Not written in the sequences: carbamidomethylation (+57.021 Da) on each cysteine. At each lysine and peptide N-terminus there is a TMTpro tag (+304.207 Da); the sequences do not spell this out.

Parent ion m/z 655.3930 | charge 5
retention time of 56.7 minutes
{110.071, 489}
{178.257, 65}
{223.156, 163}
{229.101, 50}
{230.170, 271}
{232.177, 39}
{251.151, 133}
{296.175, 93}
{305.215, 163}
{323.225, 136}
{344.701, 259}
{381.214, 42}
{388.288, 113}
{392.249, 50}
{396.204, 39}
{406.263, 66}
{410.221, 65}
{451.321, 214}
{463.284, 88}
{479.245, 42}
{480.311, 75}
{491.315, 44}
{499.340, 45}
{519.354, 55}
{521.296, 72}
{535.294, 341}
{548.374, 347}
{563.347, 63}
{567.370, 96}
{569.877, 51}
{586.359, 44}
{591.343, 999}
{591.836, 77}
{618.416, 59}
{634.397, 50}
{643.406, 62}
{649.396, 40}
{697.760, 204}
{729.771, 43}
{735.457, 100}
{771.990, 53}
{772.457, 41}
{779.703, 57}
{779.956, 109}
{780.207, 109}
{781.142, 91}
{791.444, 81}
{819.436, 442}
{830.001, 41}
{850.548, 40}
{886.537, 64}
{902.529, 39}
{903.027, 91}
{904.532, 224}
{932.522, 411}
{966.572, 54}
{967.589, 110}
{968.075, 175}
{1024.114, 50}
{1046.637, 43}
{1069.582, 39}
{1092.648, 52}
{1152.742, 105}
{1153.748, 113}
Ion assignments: imm(H) 110.071, internal IH-CO 223.156, internal PM 229.101, internal IH 251.151, intact tag 305.215, b(1) 406.263, y(1) 451.321, b(2) 463.284, internal PMIH 479.245, y(4)++ 519.354, b(7)++ 535.294, y(2) 548.374, a(3) 563.347, y(7)+++ 567.370, y(5)++ 569.877, b(3) 591.343, b(8)++ 591.836, y(6)++ 634.397, y(9)+++ 643.406, y(10)+++ 697.760, y(11)+++ 735.457, y(12)+++ 781.142, a(5) 791.444, b(5) 819.436, y(7)++ 850.548, a(6) 904.532, b(6) 932.522, b(7) 1069.582
Sequences that fit:
1. TGQPMIHIYLDKETGKPK, probability 99%
Modifications: only the fixed ones; Elemental formula: C124[13C]28H250N28[15N]8O39S; Calculated monoisotopic mass: 3271.9109 Da; Precursor error: +5.4 ppm; Precursor neutral mass: 3271.929 Da; Order taken from the database: P4-M5, L10-D11, G15-K16

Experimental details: The analysed material came from Mus musculus. Experimental condition: material: heart. Proteins were proteolysed with trypsin. Recorded with HCD fragmentation (instrument: Orbitrap Fusion Lumos).